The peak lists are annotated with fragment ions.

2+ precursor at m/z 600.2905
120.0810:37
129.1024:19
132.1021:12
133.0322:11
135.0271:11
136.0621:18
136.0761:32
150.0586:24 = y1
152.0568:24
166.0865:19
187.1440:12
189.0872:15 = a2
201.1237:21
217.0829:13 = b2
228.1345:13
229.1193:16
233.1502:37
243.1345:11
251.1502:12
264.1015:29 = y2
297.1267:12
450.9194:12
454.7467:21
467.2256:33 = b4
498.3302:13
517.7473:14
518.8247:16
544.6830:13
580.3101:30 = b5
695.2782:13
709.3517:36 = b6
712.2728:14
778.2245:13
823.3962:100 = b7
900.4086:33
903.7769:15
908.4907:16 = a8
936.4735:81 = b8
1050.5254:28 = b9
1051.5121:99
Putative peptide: SELHIENLNM 99%
Modifications: none | Calculated mass: 1198.5652 Da | Precursor error: +1.0 ppm | Bond coverage: 7 of 9 | From protein: Basigin (BSG, P35613) | Order not fixed by the main ion series: S1-E2, L3-H4

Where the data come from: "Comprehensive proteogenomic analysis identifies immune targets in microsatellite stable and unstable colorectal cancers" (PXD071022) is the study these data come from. The sample was prepared from Homo sapiens. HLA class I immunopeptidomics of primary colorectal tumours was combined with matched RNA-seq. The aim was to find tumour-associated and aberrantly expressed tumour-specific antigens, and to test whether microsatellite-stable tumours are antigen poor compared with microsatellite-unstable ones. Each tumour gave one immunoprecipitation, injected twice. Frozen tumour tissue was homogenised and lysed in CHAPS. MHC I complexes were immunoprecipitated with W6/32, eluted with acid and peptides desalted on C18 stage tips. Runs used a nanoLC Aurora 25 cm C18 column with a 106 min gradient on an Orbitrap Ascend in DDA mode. Sample conditions: material: primary tumor tissue (colon); clinical group: colorectal adenocarcinoma; extract: HLA class I peptides (W6/32 immunoprecipitation). No protease digestion was performed before the peptides were measured. Data acquired on Orbitrap Ascend.